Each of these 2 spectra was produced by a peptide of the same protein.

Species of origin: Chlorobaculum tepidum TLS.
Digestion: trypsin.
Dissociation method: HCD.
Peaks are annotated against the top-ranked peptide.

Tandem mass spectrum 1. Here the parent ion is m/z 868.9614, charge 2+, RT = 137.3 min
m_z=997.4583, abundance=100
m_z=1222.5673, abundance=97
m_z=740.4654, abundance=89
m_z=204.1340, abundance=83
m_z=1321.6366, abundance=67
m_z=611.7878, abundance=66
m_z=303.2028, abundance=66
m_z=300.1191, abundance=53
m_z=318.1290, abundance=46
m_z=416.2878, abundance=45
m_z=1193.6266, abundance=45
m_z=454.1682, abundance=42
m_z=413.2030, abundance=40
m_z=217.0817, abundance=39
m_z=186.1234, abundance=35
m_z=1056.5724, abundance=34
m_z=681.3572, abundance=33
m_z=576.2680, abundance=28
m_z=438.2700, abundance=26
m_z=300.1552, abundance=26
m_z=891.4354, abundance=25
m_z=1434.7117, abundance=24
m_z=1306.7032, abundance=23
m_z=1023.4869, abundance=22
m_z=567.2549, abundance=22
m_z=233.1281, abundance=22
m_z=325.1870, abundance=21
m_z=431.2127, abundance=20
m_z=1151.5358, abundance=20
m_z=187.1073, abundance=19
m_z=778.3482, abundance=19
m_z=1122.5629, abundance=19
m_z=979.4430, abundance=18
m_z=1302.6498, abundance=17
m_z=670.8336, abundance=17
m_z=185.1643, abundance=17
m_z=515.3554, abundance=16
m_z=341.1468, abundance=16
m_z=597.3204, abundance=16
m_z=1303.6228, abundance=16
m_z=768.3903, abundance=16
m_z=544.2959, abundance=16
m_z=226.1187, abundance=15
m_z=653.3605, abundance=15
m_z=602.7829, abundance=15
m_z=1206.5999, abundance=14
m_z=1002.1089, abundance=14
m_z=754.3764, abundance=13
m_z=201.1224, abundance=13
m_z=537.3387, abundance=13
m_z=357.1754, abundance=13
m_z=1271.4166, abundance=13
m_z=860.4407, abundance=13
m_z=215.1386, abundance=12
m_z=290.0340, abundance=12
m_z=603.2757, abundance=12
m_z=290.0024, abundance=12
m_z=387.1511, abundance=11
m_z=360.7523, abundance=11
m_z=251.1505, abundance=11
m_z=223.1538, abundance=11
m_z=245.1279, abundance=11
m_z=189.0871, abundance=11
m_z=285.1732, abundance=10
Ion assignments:
y2 204.1340
y3 303.2028
y4 416.2878
y5 515.3554
y8 740.4654
y11 1056.5724
y12 1193.6266
y12++ 597.3204
y13 1306.7032
b2 217.0817
b3 318.1290
b4 431.2127
b5 544.2959
b6 681.3572
b7 768.3903
b9 997.4583
b11 1151.5358
b11++ 576.2680
b12 1222.5673
b12++ 611.7878
b13 1321.6366
b14 1434.7117
y2-H2O 186.1234
y2-NH3 187.1073
b3-H2O 300.1191
b4-H2O 413.2030
b9-H2O 979.4430
b12-H2O++ 602.7829
b12-NH3++ 603.2757
b13-H2O 1303.6228
a2 189.0871
a6 653.3605
precursor-NH3++ 860.4407
int(TL) 215.1386
int(LH-CO) 223.1538
int(PGA) 226.1187
int(LH) 251.1505
int(PGAV) 325.1870
int(DPGA) 341.1468
int(PGAVL) 438.2700
int(HSND) 454.1682
int(PGAVLV) 537.3387
Potential peptides: {"SETLLHSNDPGAVLVGK": 0.99}

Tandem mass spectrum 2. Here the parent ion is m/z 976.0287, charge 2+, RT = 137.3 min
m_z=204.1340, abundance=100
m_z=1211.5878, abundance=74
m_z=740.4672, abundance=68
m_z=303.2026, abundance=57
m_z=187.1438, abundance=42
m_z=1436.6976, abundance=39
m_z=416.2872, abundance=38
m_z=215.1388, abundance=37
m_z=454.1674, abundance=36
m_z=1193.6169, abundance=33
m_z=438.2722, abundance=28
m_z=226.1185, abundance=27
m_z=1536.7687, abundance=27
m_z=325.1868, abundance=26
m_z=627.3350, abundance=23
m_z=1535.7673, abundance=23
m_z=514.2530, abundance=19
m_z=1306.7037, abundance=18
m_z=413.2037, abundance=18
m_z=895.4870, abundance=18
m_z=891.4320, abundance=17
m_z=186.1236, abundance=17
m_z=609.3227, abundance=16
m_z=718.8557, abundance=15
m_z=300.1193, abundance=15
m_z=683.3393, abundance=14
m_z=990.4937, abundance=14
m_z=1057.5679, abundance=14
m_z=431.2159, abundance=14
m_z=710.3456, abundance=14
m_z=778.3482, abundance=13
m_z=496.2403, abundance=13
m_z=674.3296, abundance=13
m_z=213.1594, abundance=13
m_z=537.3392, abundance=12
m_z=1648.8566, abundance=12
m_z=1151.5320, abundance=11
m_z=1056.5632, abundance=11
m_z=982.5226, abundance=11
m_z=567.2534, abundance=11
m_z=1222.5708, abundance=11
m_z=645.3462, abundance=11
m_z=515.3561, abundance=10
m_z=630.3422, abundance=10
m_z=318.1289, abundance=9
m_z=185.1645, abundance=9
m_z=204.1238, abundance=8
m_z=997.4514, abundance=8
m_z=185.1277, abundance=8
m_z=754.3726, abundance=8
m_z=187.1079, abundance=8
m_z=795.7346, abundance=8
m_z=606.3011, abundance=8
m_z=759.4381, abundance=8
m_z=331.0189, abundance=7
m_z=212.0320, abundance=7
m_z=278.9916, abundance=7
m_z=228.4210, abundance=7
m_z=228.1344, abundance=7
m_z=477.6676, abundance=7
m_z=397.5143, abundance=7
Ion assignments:
y2 204.1340
y3 303.2026
y4 416.2872
y5 515.3561
y8 740.4672
y11 1056.5632
y12 1193.6169
y13 1306.7037
b2 215.1388
b4 431.2159
b6 645.3462
b8 895.4870
b9 982.5226
b11 1211.5878
b11++ 606.3011
b13++ 683.3393
b14 1436.6976
b14++ 718.8557
b15 1535.7673
b16 1648.8566
y2-H2O 186.1236
y2-NH3 187.1079
b4-H2O 413.2037
b5-H2O 514.2530
b6-H2O 627.3350
b13-H2O++ 674.3296
b14-NH3++ 710.3456
a2 187.1438
int(VL-CO) 185.1645
int(VL) 213.1594
int(PGA) 226.1185
int(GAV) 228.1344
int(SET-H2O) 300.1193
int(SET) 318.1289
int(PGAV) 325.1868
int(PGAVL) 438.2722
int(HSND) 454.1674
int(PGAVLV) 537.3392
y11 iso1 1057.5679
b15 iso1 1536.7687
Potential peptides: {"TLSETLLHSNDPGAVLVGK": 0.99}

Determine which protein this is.
LipD protein, putative (CT2049, Q8KAV2).

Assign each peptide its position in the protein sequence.
TLSETLLHSNDPGAVLVGK (72-90), SETLLHSNDPGAVLVGK (74-90).

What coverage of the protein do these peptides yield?
Residues covered: 19; residues in the protein: 450; coverage: 4%.